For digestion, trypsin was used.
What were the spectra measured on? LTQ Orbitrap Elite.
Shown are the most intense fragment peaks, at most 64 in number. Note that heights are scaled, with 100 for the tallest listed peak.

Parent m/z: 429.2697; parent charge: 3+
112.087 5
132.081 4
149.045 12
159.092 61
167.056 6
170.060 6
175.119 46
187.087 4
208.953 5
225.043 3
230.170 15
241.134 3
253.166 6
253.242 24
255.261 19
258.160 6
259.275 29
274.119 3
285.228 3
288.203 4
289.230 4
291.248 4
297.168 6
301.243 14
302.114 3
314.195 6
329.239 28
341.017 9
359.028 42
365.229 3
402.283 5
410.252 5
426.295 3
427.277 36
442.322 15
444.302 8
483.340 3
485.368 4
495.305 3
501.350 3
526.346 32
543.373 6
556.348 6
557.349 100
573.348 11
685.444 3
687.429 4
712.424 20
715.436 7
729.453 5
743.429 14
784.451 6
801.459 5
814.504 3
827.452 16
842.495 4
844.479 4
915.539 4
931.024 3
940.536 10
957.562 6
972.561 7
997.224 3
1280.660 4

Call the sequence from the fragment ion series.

Precursor m/z 429.2697 at 3+ works out to 1284.787 Da neutral mass.

Beginning at water plus a proton (19.018), read the y ions from the C-terminus:
y1 175.119: +156.101 = R
y3 444.302: +269.183 = possibly L/I + R (order not shown)
y4 543.373: +99.071 = V
y5 729.453: +186.080 = W
y6 844.479: +115.026 = D
y7 957.562: +113.083 = L/I
The gap from the last y ion to the whole peptide (MH+) is 328.23, which corresponds to V with the terminal +229.16

Beginning at a proton (1.007), read the b ions from the N-terminus:
b1 329.239: +328.232 = V with the terminal +229.16
b2 442.322: +113.083 = L/I
b3 557.349: +115.027 = D
b4 743.429: +186.080 = W
b5 842.495: +99.066 = V
Taking water and the last b ion from MH+ leaves 425.29 = residues not identified by this step

Partial sequence: (tmt)-VLDWV[269.183]R. Any L could be I.

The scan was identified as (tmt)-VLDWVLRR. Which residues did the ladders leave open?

The gap of 269.183 is LR, calculated 269.185.
The peptide's calculated mass is 1284.787 Da.

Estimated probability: 0.99
Identified fragments:
| m/z | ion |
|---|---|
| 175.119 | y1 |
| 444.302 | y3 |
| 543.373 | y4 |
| 729.453 | y5 |
| 365.229 | y5 2+ |
| 844.479 | y6 |
| 957.562 | y7 |
| 329.239 | b1 |
| 442.322 | b2 |
| 557.349 | b3 |
| 743.429 | b4 |
| 842.495 | b5 |
| 556.348 | b7 2+ |
| 314.195 | y2-NH3 |
| 426.295 | y3-H2O |
| 427.277 | y3-NH3 |
| 526.346 | y4-NH3 |
| 712.424 | y5-NH3 |
| 827.452 | y6-NH3 |
| 940.536 | y7-NH3 |
| 301.243 | a1 |
| 715.436 | a4 |
| 814.504 | a5 |
| 274.119 | internal-DW-CO |
| 302.114 | internal-DW |
| 112.087 | R-NH3 immonium |
| 159.092 | W immonium |
| 230.170 | tag ion |